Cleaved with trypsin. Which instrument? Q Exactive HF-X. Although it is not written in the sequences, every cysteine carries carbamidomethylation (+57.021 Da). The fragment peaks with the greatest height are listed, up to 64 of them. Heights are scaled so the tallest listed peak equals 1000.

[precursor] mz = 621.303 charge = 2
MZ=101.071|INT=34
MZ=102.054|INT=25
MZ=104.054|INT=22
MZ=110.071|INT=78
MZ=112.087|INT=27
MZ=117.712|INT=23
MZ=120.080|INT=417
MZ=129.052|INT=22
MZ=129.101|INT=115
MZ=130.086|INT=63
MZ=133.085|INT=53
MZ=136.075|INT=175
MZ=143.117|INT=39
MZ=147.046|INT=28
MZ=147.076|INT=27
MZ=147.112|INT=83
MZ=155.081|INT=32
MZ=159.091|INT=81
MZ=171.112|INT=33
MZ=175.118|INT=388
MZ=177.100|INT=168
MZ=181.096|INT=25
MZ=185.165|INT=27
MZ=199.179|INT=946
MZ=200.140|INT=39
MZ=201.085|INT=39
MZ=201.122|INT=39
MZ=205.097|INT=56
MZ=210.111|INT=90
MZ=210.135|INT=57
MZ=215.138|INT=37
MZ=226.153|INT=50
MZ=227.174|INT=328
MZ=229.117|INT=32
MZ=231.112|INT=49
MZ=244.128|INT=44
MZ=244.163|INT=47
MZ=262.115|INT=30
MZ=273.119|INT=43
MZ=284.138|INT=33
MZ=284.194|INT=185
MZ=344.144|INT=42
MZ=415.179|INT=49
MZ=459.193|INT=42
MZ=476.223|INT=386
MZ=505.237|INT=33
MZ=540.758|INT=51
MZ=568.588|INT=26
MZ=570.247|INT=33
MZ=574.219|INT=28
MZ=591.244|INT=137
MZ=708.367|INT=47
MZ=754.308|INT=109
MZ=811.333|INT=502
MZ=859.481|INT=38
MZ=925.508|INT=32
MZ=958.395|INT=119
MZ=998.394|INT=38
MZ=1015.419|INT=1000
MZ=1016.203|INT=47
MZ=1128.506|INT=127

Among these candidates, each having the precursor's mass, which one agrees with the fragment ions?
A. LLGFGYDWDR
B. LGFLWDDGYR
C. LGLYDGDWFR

The answer is LLGFGYDWDR, option A. b and y ions with a match: 10 for A, 4 for B and 5 for C.

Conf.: firm, 99%
Peak labels: 112.09 -> R-NH3 immonium | 120.08 -> F immonium | 136.08 -> Y immonium | 143.12 -> int. LG-CO | 159.09 -> W immonium | 171.11 -> int. LG | 175.12 -> y1 | 177.10 -> int. GF-CO | 199.18 -> a2 | 205.10 -> int. GF | 227.17 -> b2 | 262.12 -> int. GFG | 273.12 -> y2-NH3 | 284.19 -> b3 | 459.19 -> y3-NH3 | 476.22 -> y3 | 574.22 -> y4-NH3 | 591.24 -> y4 | 754.31 -> y5 | 811.33 -> y6 | 958.40 -> y7 | 998.39 -> y8-NH3 | 1015.42 -> y8 | 1128.51 -> y9